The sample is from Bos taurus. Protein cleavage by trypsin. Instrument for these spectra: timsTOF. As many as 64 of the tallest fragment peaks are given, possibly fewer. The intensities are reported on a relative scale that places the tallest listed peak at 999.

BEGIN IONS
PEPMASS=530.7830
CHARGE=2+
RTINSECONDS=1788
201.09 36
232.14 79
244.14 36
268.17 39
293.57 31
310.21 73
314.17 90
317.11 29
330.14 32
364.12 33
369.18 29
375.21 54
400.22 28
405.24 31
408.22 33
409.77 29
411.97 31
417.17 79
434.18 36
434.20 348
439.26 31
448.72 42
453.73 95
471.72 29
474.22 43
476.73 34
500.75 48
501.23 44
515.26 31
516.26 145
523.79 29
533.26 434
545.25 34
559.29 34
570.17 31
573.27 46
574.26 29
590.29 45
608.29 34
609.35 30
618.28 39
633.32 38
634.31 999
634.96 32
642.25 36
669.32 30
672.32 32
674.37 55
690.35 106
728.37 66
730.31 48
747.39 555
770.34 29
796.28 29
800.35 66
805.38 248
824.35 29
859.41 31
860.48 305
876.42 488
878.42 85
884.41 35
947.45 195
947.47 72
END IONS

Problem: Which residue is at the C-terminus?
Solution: R (arginine).

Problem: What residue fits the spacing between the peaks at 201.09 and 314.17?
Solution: They sit 113.08 apart, and that matches leucine or isoleucine (L/I) (residue mass 113.08).

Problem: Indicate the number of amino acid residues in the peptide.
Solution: It has 10 residues.

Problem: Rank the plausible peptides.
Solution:
1) AEIITVSDGR, 0.99

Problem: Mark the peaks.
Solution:
y2: 232.14
y4: 434.20
y5: 533.26
y6: 634.31
y7: 747.39
y8: 860.48
b2: 201.09
b3: 314.17
y3-NH3: 330.14
y4-NH3: 417.17
y5-H2O: 515.26
b6-H2O: 609.35

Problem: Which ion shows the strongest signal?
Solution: m/z 634.31 is y6: the last 6 residues (TVSDGR), charge 1+.

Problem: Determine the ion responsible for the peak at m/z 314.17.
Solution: m/z 314.17 is due to b3, that is, the first 3 residues (AEI), charge 1+.

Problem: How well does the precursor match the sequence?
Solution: With a calculated m/z of 530.7853, the error comes to -4.3 ppm.